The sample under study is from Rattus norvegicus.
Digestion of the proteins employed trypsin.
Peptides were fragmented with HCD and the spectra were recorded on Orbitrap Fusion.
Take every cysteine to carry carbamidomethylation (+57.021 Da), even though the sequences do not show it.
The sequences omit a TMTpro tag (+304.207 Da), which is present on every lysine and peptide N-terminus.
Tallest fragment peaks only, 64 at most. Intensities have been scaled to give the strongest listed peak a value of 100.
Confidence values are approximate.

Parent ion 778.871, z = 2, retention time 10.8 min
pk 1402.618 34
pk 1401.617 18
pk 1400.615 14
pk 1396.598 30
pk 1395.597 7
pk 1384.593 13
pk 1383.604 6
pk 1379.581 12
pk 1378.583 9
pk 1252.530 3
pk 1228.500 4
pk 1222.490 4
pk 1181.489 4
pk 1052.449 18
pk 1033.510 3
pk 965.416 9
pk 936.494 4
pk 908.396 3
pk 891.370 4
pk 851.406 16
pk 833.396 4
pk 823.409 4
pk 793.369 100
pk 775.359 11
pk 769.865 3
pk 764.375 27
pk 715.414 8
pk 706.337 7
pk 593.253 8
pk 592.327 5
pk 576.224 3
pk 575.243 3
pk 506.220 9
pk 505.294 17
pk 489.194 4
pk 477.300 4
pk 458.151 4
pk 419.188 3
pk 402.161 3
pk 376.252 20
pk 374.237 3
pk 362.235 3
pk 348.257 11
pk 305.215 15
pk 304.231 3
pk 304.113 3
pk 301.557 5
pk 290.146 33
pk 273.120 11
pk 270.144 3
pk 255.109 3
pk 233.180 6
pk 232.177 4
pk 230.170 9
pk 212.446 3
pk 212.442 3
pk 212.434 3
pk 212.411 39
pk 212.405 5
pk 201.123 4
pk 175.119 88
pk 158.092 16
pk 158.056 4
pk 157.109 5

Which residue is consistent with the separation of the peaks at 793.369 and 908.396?
Gap: 115.027 | Match: aspartate (D) | Residue mass: 115.027

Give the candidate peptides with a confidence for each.
AESGDSLSSEDR
Reliability: 99%

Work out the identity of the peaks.
157.109 [y1-H2O], 158.092 [y1-NH3], 175.119 [y1], 201.123 [SL internal], 273.120 [y2-NH3], 290.146 [y2], 304.113 [SSE internal], 305.215 [tag ion], 348.257 [a1], 376.252 [b1], 402.161 [y3-NH3], 419.188 [y3], 477.300 [a2], 489.194 [y4-NH3], 505.294 [b2], 506.220 [y4], 575.243 [y5-H2O], 576.224 [y5-NH3], 592.327 [b3], 593.253 [y5], 706.337 [y6], 764.375 [b5], 769.865 [parent-H2O 2+], 775.359 [y7-H2O], 793.369 [y7], 823.409 [a6], 833.396 [b6-H2O], 851.406 [b6], 891.370 [y8-NH3], 908.396 [y8], 965.416 [y9], 1033.510 [b8-H2O], 1052.449 [y10], 1181.489 [y11]

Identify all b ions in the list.
b1, b2, b3, b5 and b6.